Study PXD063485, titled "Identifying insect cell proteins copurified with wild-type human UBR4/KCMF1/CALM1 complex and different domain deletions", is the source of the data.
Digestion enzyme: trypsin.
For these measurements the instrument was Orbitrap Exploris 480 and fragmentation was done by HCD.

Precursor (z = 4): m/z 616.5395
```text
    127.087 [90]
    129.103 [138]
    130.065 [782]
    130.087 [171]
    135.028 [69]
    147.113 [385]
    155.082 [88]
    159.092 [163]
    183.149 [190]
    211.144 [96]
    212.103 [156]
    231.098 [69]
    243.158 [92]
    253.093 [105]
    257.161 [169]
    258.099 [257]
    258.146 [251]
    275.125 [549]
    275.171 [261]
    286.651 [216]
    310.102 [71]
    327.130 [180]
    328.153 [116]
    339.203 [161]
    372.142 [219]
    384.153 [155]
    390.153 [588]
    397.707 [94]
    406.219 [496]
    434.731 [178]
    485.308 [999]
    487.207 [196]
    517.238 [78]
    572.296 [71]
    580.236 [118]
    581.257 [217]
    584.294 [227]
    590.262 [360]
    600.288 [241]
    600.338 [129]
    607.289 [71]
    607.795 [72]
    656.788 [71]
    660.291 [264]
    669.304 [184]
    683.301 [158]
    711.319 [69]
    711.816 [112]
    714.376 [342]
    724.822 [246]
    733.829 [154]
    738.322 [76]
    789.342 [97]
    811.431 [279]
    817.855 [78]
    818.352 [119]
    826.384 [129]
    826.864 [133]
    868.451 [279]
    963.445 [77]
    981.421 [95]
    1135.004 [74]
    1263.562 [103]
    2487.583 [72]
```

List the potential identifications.
#1 HHDPLPEHSEWTEGPNDPIQK, confident, 99%

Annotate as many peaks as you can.
y4 (485.308) | b3 (390.153) | b2 (275.125) | y7^2 (406.219) | y1 (147.113) | b10^2 (590.262) | y6 (714.376) | y8 (868.451) | y7 (811.431) | y2 (275.171) | y2-NH3 (258.146) | b12-H2O^2 (724.822) | b5 (600.288) | b3-H2O (372.142) | b10-H2O^2 (581.257) | b4 (487.207) | internal PL-CO (183.149) | internal PND (327.130) | y8^2 (434.731) | y1-NH3 (130.087) | y2-H2O (257.161) | imm. W (159.092) | internal PIQ (339.203) | b11^2 (683.301) | internal PN (212.103) | internal GPND (384.153) | b12^2 (733.829) | y1-H2O (129.103) | b14^2 (826.864) | y5 (600.338) | b7 (826.384) | b14-H2O^2 isotope (818.352) | internal PEHSE (580.236) | internal HD (253.093) | b13-H2O^2 (789.342) | internal PL (211.144) | y7-NH3^2 (397.707) | y4^2 (243.158) | internal GP-CO (127.087) | internal GP (155.082) | b14-H2O^2 (817.855) | b8 (963.445) | a5 (572.296) | internal TE (231.098)

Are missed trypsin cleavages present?
None.

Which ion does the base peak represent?
It is y4 at m/z 485.308: the last 4 residues (PIQK), charge 1+.

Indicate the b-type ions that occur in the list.
b2, b3, b4, b5, b7, b8, b10, b11, b12 and b14.